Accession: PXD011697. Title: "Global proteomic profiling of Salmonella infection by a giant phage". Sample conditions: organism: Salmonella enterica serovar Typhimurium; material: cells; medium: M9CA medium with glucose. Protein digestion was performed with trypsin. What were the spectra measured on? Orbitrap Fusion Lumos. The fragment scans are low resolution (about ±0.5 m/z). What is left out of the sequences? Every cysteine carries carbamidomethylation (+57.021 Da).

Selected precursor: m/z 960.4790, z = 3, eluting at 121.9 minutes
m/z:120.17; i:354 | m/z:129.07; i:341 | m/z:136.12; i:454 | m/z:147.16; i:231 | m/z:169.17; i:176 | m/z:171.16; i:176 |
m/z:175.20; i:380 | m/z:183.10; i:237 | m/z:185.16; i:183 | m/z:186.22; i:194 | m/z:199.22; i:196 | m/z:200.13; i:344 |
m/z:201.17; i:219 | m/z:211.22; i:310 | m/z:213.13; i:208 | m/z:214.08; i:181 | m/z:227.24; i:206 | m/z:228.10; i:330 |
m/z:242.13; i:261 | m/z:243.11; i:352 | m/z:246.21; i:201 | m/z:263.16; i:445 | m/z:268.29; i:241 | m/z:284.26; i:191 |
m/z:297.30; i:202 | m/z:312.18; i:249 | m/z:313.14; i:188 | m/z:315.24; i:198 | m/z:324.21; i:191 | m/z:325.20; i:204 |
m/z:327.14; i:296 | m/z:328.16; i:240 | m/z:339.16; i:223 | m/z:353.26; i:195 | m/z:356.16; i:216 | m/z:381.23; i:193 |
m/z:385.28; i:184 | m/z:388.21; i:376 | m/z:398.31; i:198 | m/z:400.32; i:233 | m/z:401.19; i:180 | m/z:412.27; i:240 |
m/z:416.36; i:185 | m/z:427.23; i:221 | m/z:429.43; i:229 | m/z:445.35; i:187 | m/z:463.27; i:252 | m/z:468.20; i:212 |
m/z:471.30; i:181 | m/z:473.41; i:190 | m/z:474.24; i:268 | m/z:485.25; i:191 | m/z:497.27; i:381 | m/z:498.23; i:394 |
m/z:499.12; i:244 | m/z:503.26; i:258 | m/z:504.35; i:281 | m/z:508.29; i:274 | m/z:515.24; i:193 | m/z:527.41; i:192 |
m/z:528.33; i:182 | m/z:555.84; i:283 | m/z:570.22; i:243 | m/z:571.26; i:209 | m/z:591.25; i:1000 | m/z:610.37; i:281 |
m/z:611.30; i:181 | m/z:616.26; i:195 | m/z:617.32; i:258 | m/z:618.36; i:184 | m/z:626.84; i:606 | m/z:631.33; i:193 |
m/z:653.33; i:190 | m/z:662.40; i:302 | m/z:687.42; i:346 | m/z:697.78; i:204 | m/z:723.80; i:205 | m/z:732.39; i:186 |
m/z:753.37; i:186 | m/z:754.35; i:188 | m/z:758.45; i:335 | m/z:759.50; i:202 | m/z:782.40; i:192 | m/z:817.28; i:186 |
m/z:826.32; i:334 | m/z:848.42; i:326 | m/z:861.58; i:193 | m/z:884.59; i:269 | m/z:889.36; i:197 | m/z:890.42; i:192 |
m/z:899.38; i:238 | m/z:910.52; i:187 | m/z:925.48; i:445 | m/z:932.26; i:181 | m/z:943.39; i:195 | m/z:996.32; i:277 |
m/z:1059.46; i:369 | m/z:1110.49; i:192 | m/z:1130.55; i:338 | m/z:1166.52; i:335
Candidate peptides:
1. M[+15.9949]S[+27.9949]HLAELVANAAAAINQASDVAALDNVR (prob. 0.45)
2. [+27.9949]-M[+15.9949]SHLAELVANAAAAINQASDVAALDNVR (prob. 0.15)
The fragments leave the site open.
Precursor neutral mass: 2878.415 Da
What each peak is for the leading candidate: 175.20 (y1) | 388.21 (y3) | 503.26 (y4) | 616.26 (y5) | 687.42 (y6) | 758.45 (y7) | 429.43 (y8(2+)) | 1059.46 (y10) | 1130.55 (y11) | 263.16 (b2) | 826.32 (b7) | 925.48 (b8) | 463.27 (b8(2+)) | 1110.49 (b10) | 555.84 (b10(2+)) | 591.25 (b11(2+)) | 626.84 (b12(2+)) | 662.40 (b13(2+)) | 697.78 (b14(2+)) | 754.35 (b15(2+)) | 120.17 (a1) | 485.25 (y4-18 or a4) | 759.50 (y7+i)